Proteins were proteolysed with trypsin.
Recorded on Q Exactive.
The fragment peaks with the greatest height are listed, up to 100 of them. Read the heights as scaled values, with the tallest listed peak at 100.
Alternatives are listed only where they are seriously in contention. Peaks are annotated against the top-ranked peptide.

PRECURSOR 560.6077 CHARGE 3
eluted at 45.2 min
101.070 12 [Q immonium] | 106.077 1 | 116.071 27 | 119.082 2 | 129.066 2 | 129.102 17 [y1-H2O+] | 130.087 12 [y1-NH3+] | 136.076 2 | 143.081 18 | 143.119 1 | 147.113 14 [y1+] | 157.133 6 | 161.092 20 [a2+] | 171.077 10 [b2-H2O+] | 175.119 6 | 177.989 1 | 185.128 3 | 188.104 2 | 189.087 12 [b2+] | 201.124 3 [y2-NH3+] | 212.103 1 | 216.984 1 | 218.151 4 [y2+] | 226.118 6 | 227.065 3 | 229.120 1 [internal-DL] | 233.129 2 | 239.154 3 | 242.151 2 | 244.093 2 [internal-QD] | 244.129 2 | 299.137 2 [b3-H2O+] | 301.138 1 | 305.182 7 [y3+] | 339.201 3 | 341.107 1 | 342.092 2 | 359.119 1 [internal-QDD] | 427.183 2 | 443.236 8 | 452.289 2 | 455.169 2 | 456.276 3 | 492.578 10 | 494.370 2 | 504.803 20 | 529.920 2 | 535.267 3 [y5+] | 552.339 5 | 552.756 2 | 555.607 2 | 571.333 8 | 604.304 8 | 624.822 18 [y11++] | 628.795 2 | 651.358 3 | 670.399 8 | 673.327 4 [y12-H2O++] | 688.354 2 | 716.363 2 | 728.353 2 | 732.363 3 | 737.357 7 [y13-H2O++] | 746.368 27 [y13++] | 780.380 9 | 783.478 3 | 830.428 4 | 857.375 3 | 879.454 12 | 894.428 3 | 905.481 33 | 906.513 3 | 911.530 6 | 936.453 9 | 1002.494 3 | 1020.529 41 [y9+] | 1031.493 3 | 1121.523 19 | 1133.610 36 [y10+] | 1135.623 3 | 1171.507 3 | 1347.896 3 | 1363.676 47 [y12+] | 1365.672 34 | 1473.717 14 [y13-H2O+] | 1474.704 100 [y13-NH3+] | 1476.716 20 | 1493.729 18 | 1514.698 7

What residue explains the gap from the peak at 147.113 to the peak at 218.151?
Spacing 71.038 -> alanine (A), residue mass 71.037.

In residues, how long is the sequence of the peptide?
It has 15 residues.

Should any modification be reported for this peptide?
Modifications to report: none.

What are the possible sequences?
  STQDDLDTLRTESAK [very high]
Apparently also in the isolation window: LPQLVKPGNR, charge 2, m/z 561.34; its peaks: 175.12 [y1+], 339.20 [b3+], 443.24 [y4+], 452.29 [b4+], 571.33 [y5+], 670.40 [y6+], 783.48 [y7+]